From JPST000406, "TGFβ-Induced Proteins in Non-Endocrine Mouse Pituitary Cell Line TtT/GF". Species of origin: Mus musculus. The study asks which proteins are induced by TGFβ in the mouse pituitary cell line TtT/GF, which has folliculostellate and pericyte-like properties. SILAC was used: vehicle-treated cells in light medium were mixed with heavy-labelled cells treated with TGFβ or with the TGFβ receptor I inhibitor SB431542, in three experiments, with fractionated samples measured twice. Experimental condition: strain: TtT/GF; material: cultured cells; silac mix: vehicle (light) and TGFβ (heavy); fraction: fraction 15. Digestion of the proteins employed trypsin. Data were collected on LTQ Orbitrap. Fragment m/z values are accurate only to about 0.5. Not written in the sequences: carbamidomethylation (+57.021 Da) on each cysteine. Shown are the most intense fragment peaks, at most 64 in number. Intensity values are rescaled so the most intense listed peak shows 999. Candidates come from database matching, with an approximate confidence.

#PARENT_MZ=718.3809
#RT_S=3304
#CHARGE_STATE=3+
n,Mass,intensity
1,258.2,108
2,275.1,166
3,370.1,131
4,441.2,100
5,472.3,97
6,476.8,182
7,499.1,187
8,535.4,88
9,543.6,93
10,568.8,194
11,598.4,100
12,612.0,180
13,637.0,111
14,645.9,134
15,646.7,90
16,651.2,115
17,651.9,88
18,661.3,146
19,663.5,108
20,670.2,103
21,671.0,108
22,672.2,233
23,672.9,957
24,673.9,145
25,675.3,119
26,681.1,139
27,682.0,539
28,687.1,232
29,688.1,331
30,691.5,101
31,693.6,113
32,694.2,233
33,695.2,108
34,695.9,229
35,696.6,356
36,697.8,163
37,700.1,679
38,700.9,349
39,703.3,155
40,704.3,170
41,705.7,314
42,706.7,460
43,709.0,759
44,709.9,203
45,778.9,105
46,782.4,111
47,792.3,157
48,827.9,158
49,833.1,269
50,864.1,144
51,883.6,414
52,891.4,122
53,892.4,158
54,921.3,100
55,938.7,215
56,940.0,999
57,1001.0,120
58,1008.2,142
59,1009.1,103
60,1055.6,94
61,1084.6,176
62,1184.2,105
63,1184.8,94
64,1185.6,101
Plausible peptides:
1. HHITPLLSAVYEGHVSCVK[+6.0201] [very strong]
Share of listed intensity explained: 30% | Backbone bonds with an ion: 10 of 18 | Protein: Myotrophin (Mtpn, P62774) | Protein's organism: Mus musculus | Precursor neutral mass: 2152.121 Da
Peaks accounted for: 275.1 -> b2, 370.1 -> b3-H2O, 499.1 -> y4, 535.4 -> b10²⁺, 598.4 -> y5, 672.9 -> y18³⁺, 792.3 -> y7, 827.9 -> b15²⁺, 833.1 -> y15²⁺, 883.6 -> y16²⁺, 921.3 -> y8, 940.0 -> y17²⁺, 1001.0 -> b18²⁺, 1084.6 -> y9